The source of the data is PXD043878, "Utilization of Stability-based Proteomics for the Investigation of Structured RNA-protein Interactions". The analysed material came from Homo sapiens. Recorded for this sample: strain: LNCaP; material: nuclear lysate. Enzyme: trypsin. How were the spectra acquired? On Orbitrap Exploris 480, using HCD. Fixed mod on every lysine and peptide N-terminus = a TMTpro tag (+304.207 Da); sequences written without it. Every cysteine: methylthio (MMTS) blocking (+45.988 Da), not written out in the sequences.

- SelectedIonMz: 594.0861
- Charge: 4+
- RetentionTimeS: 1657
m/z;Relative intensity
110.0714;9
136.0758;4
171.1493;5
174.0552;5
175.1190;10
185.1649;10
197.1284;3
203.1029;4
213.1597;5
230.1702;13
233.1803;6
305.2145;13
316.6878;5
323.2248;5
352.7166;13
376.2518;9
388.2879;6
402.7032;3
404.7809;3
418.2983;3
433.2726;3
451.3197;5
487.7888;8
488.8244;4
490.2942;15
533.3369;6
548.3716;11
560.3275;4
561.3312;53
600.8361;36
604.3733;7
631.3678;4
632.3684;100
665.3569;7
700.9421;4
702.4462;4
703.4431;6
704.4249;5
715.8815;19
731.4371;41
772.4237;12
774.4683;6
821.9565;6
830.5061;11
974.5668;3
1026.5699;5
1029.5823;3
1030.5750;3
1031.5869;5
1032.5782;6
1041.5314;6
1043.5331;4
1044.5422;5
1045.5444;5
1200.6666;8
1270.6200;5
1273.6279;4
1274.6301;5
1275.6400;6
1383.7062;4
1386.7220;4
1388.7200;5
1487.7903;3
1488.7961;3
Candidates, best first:
  AGGAAVVITEPEHTKER	confident, 99%
Modifications: only the fixed ones
Formula: C91[13C]14H175N25[15N]4O32
Precursor mass error: -6.6 ppm
Matched intensity: 66%
Cleavages seen: 12 of 16
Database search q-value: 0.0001
From protein: Protein RCC2 (RCC2, Q9P258)
Location: 78-94
Protein's organism: Homo sapiens
Order taken from the database: P11-E12, H13-E16
Peaks accounted for: 110.07 = H immonium | 175.12 = y_1 | 185.16 = internal VI-CO | 213.16 = internal VI | 305.21 = tag ion | 376.25 = b_1 | 433.27 = b_2 | 487.79 = y_5++ | 490.29 = b_3 | 533.34 = a_4 | 561.33 = b_4 | 600.84 = y_7++ | 604.37 = a_5 | 632.37 = b_5 | 665.36 = y_8++ | 703.44 = a_6 | 715.88 = y_9++ | 731.44 = b_6 | 772.42 = y_10++ | 821.96 = y_11++ | 830.51 = b_7 | 974.57 = y_5 | 1200.67 = y_7